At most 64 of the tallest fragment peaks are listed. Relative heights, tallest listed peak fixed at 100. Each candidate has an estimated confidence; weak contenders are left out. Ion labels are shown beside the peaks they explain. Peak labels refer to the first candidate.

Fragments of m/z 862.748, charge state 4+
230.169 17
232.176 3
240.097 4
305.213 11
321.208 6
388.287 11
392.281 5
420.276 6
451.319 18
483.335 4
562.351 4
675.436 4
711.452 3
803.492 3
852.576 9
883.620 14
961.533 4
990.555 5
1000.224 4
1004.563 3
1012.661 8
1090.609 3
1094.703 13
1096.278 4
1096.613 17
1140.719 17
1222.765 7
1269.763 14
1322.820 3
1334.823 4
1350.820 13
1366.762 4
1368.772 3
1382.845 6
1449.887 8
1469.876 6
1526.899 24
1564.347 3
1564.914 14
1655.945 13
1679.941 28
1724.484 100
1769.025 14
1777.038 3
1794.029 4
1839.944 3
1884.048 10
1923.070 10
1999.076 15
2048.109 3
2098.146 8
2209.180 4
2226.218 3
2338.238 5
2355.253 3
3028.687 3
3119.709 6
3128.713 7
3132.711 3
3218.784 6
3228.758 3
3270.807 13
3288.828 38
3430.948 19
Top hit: none found
Measured neutral mass: 3446.963 Da

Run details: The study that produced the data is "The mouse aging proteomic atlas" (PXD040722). The sample is from Mus musculus. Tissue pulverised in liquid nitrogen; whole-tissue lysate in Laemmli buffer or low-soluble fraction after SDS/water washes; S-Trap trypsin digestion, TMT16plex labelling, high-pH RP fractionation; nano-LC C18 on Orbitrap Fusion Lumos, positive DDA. Sample conditions: strain: C57BL/6J; genotype: wild type; mixed in run: ages 6, 15, 24 and 30 months. Proteolysis was carried out with trypsin. Mass spectrometer: Orbitrap Fusion Lumos.